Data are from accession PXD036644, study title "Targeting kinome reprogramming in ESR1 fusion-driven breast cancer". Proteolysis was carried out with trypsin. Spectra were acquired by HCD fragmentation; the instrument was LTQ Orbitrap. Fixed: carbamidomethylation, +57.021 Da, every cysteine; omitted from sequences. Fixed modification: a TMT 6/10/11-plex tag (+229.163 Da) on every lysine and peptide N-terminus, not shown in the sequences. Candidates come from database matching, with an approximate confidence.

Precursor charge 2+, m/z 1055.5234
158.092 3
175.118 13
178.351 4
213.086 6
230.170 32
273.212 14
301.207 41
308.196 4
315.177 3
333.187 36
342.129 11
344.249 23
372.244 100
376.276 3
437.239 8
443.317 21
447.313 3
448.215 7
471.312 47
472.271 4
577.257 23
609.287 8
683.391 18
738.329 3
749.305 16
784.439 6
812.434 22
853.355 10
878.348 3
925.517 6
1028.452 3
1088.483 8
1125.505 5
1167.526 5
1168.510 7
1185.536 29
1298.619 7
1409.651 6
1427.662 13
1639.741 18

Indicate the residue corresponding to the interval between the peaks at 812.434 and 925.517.
With a residue mass of 113.084, leucine or isoleucine (L/I) matches the gap of 113.083.

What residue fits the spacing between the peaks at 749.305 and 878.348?
The gap amounts to 129.043; the matching residue is glutamate (E) at residue mass 129.043.

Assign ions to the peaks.
175.118: y1, 333.187: y3, 448.215: y4, 577.257: y5, 749.305: y7, 878.348: y8, 1088.483: y10, 1185.536: y11, 1298.619: y12, 1427.662: y13, 1639.741: y15, 301.207: b1, 372.244: b2, 471.312: b3, 683.391: b5, 812.434: b6, 925.517: b7, 158.092: y1-NH3, 315.177: y3-H2O, 1167.526: y11-H2O, 1168.510: y11-NH3, 1409.651: y13-H2O, 273.212: a1, 344.249: a2, 443.317: a3, 784.439: a6, 213.086: int. PD, 308.196: int. IPP, 342.129: int. PDE, 437.239: int. EIPP, 609.287: int. PPLEGD, 230.170: whole tag

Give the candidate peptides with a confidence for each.
1. AAVPDEIPPLEGDEDASR - 0.99

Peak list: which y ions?
y1, y3, y4, y5, y7, y8, y10, y11, y12, y13 and y15.